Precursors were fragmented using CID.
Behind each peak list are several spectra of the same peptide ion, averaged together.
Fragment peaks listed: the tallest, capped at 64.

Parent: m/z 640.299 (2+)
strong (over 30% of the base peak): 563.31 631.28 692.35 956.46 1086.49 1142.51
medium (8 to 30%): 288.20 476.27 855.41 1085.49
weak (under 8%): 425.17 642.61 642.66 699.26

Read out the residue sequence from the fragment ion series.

Precursor m/z 640.299 at 2+ works out to 1278.583 Da neutral mass.

For the y series, read from the C-terminus and start from water plus a proton (19.018):
y2 288.20: +269.18 = tentatively L/I + R, order unknown
y4 476.27: +188.07 = tentatively G + M, or S + T, order unknown
y5 563.31: +87.04 = S
y6 692.35: +129.04 = E
y7 855.41: +163.06 = Y
y8 956.46: +101.05 = T
y9 1085.49: +129.03 = E
y10 1142.51: +57.02 = G
Going from the last y ion to the whole peptide (MH+): 137.08 = H

These steps get as far as HGETYES(188.07 Da)(269.18 Da), leaving the gaps open.

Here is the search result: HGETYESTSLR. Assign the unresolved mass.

188.07 Da is TS, whose residues add up to 188.080.
269.18 Da is LR, whose residues add up to 269.185.
Peptide mass: 1278.584 Da (calculated).

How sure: 0.99
Peak annotations: 1142.51: y10, 631.28: prec-H2O^2, 956.46: y8, 692.35: y6, 563.31: y5, 1086.49: y9 M+1, 855.41: y7, 1085.49: y9, 476.27: y4, 288.20: y2, 699.26: b6-H2O, 425.17: b4